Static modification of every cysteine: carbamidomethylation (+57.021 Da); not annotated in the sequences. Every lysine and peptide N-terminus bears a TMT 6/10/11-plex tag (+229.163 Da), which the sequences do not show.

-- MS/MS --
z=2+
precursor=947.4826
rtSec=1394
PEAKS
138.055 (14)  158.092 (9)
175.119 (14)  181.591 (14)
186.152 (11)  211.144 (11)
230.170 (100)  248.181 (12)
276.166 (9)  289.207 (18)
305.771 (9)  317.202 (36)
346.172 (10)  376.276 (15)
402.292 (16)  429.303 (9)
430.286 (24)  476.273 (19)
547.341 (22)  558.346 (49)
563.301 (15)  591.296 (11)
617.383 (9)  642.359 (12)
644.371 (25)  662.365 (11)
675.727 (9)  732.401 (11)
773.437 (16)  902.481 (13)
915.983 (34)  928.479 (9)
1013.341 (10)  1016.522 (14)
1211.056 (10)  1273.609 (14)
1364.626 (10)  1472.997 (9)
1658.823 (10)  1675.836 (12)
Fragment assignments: [(175.119, "y1"), (276.166, "y2"), (644.371, "y6"), (317.202, "b1"), (430.286, "b2"), (558.346, "b3"), (773.437, "b5"), (902.481, "b6"), (1016.522, "b7"), (158.092, "y1-NH3"), (346.172, "y3-NH3"), (928.479, "y9-CH4SO"), (289.207, "a1"), (402.292, "a2"), (230.170, "whole tag")]
Candidate: SLQSQENM[Oxidation]SPLASTR, confident
Calculated monoisotopic mass: 1892.9465 Da
Matched intensity: 53%
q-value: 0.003
Protein match: Endonuclease domain containing 1 (Endod1, D3ZIP8)
Protein positions: 294-308
Protein's organism: Rattus norvegicus
Measured neutral mass: 1892.951 Da

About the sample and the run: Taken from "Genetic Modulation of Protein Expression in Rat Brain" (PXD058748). Species: Rattus norvegicus. Sample details: material: whole brain. The peptides come from proteins digested with trypsin. The spectra come from Orbitrap Fusion, and fragmentation was by HCD.